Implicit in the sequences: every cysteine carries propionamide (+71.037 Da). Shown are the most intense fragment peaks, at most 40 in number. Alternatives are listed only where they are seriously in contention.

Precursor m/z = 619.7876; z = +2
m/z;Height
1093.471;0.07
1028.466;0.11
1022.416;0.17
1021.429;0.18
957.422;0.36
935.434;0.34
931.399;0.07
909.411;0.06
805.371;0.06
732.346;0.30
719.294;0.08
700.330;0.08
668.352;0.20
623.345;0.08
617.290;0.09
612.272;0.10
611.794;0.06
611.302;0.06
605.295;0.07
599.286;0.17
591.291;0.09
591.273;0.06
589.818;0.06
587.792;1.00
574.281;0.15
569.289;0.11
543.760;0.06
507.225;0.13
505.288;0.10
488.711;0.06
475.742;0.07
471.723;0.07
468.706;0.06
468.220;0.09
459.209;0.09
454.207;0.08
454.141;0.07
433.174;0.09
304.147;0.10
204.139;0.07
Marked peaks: b2 304.147, y8++ 468.220, b5-CH4SO 505.288, y4 507.225, b5 569.289, prec-CH4SO++ 587.792, b6-CH4SO 668.352, b6 732.346, y8 935.434, b8 1021.429, b9-CH4SO 1028.466
ID: M(+15.99)RPPAYCDAK [tentative, 55%]; or another sequence or form [tentative, 45%]
Precursor neutral mass: 1237.561 Da

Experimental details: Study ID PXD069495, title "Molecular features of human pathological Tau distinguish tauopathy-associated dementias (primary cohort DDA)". This sample is of Homo sapiens origin. The proteins underwent trypsin digestion. MS instrument: timsTOF Pro.